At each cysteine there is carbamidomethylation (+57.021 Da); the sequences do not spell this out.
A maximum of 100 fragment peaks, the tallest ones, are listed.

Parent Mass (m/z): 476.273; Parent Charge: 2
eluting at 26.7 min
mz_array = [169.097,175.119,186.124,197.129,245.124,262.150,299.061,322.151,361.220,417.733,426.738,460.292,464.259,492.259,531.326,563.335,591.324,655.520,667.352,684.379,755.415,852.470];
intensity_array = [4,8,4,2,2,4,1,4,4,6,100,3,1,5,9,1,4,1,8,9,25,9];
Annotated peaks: 169.10 [internal-PA]; 175.12 [y1]; 197.13 [b2]; 245.12 [y2-NH3]; 262.15 [y2]; 322.15 [internal-PAH[Oxidation]]; 361.22 [y3]; 417.73 [y8-H2O^2]; 426.74 [y8^2]; 460.29 [y4]; 464.26 [a5]; 492.26 [b5]; 531.33 [y5]; 563.34 [a6]; 591.32 [b6]; 667.35 [y6-NH3]; 684.38 [y6]; 755.42 [y7]; 852.47 [y8]
Hits:
1) VPAH[Oxidation]AVVSR | 0.90
Formula: C41H70N14O12; Explained intensity: 97%; Backbone bonds with an ion: 8 of 8; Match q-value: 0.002; Neutral mass: 950.531 Da

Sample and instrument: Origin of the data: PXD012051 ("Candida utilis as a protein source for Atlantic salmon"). This one is from Salmo salar. Sample conditions: material: blood plasma. Proteolysis was carried out with trypsin. The mass spectrometer used for acquisition was Q Exactive.